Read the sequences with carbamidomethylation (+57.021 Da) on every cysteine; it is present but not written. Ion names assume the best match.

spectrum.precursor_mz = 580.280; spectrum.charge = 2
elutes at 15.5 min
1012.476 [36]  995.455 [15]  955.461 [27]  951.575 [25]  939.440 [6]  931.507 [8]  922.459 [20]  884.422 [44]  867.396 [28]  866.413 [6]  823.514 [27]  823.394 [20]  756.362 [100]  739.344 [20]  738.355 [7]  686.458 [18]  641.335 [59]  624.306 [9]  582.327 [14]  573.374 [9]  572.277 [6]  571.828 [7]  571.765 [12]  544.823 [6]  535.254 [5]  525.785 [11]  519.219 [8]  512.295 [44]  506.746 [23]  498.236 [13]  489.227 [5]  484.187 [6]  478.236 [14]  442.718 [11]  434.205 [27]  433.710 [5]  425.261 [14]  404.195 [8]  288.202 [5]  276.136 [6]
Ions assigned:
y6 756.362
y5 641.335
y4 512.295
y7 884.422
y9 1012.476
y7-NH3 867.396
y7-NH3++ 434.205
y8 955.461
y9++ 506.746
y6-NH3 739.344
y9-NH3 995.455
y3 425.261
y8++ 478.236
y9-NH3++ 498.236
precursor-NH3++ 571.765
y7++ 442.718
y5-NH3 624.306
b4 404.195
b5 519.219
y6-H2O 738.355
b3 276.136
y7-H2O 866.413
y2 288.202
y7-H2O++ 433.710
Suggested sequence: FGAQDESHLR
Probability: 99%
Runners-up: n/a
Modified residues: none
Calculated monoisotopic mass: 1158.5418 Da
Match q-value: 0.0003
Measured neutral mass: 1158.545 Da
Probable second peptide in the scan: AHQHLLTAIR (2+), giving y5 573.374, y6 686.458, y7 823.514, y8 951.575

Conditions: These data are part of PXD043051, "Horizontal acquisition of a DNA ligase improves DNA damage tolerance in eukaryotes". The sample under study is from Adineta vaga. Protein digestion was performed with trypsin. The instrument in this experiment was timsTOF Pro.